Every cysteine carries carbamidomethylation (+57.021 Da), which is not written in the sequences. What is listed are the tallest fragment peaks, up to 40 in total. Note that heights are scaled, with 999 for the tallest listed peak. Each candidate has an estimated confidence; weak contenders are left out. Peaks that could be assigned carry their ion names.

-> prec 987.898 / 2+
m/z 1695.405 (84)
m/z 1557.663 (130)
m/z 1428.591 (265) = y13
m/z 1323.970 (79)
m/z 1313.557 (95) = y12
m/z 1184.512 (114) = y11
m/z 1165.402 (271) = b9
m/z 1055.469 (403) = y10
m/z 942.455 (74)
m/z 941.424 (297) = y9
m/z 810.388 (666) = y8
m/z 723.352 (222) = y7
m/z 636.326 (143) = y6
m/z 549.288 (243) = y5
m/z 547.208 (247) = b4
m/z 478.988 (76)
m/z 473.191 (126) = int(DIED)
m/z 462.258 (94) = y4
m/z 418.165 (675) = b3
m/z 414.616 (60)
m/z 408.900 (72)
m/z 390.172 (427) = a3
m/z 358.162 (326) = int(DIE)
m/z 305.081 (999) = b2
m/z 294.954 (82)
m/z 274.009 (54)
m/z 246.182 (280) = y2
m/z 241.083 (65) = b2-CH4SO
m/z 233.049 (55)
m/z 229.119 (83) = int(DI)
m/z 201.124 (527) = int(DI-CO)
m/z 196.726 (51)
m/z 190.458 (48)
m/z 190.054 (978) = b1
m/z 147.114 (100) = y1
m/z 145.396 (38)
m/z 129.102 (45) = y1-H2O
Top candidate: (+42.01)-M(+15.99)DIEDEENMSSSSTDVK
Probability: 0.99
Also possible: none
PTMs: acetylation on the N-terminus and oxidation on M1
Matched intensity: 90%
Precursor neutral mass: 1973.781 Da
Stretches of unproven order: T14-D15

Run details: Sample species: Homo sapiens. Proteins were cut into peptides with trypsin. Frag. method: HCD.